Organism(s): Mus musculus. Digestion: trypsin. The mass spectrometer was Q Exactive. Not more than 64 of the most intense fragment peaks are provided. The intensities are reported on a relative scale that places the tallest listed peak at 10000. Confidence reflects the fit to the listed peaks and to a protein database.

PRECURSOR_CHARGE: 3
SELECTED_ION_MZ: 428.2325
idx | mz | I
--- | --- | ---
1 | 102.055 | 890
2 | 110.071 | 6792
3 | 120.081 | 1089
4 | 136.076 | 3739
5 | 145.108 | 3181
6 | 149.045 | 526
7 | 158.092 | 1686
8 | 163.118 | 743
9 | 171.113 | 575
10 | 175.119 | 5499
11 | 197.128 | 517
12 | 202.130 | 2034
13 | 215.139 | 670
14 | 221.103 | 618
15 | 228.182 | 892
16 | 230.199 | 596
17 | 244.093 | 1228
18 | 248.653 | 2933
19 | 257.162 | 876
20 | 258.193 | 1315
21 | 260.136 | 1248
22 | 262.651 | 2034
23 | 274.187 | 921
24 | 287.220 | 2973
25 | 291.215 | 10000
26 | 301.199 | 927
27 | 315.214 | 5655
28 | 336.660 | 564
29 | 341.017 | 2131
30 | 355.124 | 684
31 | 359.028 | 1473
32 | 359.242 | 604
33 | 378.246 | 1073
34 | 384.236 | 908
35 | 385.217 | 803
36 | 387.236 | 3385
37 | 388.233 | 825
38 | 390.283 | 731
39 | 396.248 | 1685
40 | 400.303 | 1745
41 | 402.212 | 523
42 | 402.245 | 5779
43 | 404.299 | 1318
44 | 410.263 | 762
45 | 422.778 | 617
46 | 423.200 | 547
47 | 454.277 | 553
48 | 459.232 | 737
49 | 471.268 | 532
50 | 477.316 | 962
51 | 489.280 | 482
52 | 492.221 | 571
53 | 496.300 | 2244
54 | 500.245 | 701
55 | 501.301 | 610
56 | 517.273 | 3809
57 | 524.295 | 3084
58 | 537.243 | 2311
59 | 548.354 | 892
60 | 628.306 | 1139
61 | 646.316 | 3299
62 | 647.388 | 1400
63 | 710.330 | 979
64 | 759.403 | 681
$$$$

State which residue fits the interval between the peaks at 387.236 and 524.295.
For a gap of 137.059, the match is histidine (H), with residue mass 137.059.

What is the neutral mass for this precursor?
1281.676 Da, obtained as 3 × (m/z − 1.00728).

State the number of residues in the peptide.
9 residues long.

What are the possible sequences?
(itraq4)-LEHLEN(deam)QVR (confidence 99%)

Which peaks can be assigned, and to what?
110.071 immonium H; 402.245 y3; 175.119 y1; 517.273 y4; 387.236 b2; 646.316 y5; 145.108 intact tag; 524.295 b3; 496.300 a3; 262.651 b3(2+); 158.092 y1-17; 258.193 b1; 244.093 internal N(deam)Q; 628.306 y5-18; 274.187 y2; 384.236 y3-18; 102.055 immonium E; 257.162 y2-17; 385.217 y3-17; 500.245 y4-17; 759.403 y6; 359.242 a2; 230.199 a1

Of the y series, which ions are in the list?
y1, y2, y3, y4, y5 and y6.

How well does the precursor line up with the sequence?
Calculated m/z: 428.2339; error: -3.3 ppm.

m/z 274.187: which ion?
m/z 274.187 is identified as y2, representing the last 2 residues (VR), charge 1+.